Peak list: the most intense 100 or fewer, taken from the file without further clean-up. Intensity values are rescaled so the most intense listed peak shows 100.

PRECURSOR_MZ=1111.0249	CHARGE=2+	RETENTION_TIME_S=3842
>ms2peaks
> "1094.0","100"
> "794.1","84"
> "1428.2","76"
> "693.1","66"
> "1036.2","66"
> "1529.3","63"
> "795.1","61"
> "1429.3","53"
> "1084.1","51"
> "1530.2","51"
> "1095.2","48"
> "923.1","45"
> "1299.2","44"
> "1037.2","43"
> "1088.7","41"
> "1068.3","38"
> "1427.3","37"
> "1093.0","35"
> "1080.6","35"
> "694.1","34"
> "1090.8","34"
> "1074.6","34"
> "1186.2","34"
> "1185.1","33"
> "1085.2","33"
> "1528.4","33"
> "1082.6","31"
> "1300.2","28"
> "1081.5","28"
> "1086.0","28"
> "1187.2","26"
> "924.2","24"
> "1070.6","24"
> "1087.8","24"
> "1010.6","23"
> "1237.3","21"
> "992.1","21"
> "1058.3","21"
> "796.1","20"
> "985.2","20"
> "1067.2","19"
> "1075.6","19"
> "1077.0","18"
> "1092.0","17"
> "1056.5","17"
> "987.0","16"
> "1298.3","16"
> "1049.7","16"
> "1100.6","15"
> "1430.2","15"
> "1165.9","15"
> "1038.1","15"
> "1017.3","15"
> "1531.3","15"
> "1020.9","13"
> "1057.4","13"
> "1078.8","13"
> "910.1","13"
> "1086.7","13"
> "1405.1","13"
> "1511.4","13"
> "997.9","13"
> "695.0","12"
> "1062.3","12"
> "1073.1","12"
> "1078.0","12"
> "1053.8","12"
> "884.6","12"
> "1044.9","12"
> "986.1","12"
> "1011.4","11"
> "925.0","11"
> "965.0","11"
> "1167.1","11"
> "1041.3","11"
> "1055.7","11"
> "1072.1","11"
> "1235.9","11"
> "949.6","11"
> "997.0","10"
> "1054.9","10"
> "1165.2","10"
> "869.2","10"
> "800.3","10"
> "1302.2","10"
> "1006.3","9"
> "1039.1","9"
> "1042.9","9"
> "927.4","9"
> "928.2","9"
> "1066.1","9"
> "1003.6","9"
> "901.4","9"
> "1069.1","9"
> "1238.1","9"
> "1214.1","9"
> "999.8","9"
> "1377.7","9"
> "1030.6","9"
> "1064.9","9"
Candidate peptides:
* EVAEAEKEVAELETPEVEGY | 0.99
Elemental formula: C96H149N21O39
Intensity explained: 23%
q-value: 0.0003
Ion assignments: 794.1 y7, 693.1 y6, 1036.2 y9, 923.1 y8, 1037.2 y9 isotope, 1427.3 b13, 694.1 y6 isotope, 1185.1 b11, 1528.4 b14, 924.2 y8 isotope, 985.2 b9, 1298.3 b12, 1511.4 b14-NH3, 986.1 b9 isotope, 1165.2 y10, 869.2 b8-NH3

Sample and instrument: For digestion, trypsin was used. The data were collected using CID fragmentation. Fragment tolerance: 0.5 m/z.